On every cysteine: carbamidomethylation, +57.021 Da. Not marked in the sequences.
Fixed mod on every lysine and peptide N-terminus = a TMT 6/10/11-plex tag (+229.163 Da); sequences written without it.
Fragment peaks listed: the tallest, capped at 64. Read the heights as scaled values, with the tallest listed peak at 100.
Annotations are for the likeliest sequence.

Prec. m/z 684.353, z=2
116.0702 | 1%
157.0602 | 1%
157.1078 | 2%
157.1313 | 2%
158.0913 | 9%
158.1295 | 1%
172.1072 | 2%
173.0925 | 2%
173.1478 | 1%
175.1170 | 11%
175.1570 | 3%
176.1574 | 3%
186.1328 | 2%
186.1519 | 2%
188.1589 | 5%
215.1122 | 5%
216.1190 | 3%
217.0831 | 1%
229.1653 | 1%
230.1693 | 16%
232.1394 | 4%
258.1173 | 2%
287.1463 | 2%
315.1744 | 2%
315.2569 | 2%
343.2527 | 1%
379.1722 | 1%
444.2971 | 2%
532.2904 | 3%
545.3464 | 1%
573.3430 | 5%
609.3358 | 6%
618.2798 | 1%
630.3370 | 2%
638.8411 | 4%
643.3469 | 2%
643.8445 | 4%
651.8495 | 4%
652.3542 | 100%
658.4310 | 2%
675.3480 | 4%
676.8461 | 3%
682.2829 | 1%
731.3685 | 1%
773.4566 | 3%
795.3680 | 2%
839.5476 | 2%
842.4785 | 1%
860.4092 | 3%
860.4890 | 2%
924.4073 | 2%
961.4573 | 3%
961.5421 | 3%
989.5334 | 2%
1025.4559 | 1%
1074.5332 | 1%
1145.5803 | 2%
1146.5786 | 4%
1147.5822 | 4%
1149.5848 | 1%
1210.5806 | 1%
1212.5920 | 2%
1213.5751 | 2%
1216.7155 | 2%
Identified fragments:
652.3542 precursor-CH4SO^2
230.1693 cleaved tag
175.1170 y1
158.0913 y1-NH3
573.3430 b3
215.1122 y2-NH3
232.1394 y2
675.3480 precursor-H2O^2
773.4566 b5
961.5421 a7
961.4573 y9-CH4SO
860.4092 y8-CH4SO
989.5334 b7
860.4890 b6
315.2569 a1
795.3680 y7
315.1744 y3-CH4SO
924.4073 y8
157.1078 y1-H2O
444.2971 b2
731.3685 y7-CH4SO
618.2798 y6-CH4SO
379.1722 y3
343.2527 b1
1025.4559 y9
545.3464 a3
842.4785 b6-H2O
682.2829 y6
Candidate: LTEISSEM(+15.99)GR (confidence 0.99)
Modifications: oxidation on M8; Chemical formula: C53[13C]4H99N14[15N]O21S; Matched intensity: 69%; Observed mass: 1366.691 Da

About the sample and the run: The sample: organism: Haematococcus pluvialis; material: extracellular vesicles from culture medium; treatment: high light (350 µmol/m2/s) and sodium acetate (45 mM) stress; extract: exosome protein extraction kit, tryptic peptides; method: TMT labelling, HPLC fractionation, LC-MS/MS. The protease used was trypsin.